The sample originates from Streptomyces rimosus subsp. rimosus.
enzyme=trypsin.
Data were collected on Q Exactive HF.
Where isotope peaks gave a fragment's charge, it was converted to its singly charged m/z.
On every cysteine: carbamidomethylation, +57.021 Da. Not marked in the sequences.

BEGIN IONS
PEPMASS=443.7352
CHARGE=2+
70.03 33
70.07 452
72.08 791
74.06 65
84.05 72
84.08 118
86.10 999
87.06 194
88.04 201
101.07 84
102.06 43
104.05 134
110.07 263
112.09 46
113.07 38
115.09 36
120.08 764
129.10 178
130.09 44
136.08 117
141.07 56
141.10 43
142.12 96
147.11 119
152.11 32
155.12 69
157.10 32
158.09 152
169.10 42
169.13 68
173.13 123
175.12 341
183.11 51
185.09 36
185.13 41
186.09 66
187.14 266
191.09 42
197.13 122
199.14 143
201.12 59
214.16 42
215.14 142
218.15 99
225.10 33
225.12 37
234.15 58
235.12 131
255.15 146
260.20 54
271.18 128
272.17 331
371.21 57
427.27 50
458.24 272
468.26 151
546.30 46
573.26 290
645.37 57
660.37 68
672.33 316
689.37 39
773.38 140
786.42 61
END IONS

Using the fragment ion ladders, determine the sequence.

The precursor at m/z 443.7352 with charge 2+ has a neutral mass of 885.456 Da.

y series read C-terminus first; origin at water plus a proton (19.018):
y1 175.12: +156.10 = R
y2 272.17: +97.05 = P
y 458.24: +186.07 = a gap that may be W, or A + D, or E + G (this step gives no order)
y 573.26: +115.02 = D
y 672.33: +99.07 = V
y 773.38: +101.05 = T
What remains between the final y ion and the whole peptide (MH+)? 113.08 = L/I

So far the sequence reads LTVD[gap 186.07]PR, with masses in place of the unread parts. Read L as L or I.

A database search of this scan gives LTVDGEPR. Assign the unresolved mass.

GE weighs 186.064, for the gap of 186.07.
Peptide mass: 885.456 Da (calculated).

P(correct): 99%
Peaks accounted for:
175.12	y1
272.17	y2
458.24	y4
573.26	y5
672.33	y6
773.38	y7
215.14	b2
158.09	y1-NH3
255.15	y2-NH3
197.13	b2-H2O
187.14	a2
173.13	int(TV-CO)
183.11	int(TV-H2O)
201.12	int(TV)
70.07	imm. P
72.08	imm. V
74.06	imm. T
84.05	imm. E-H2O
86.10	imm. L/I
88.04	imm. D
102.06	imm. E
112.09	imm. R-NH3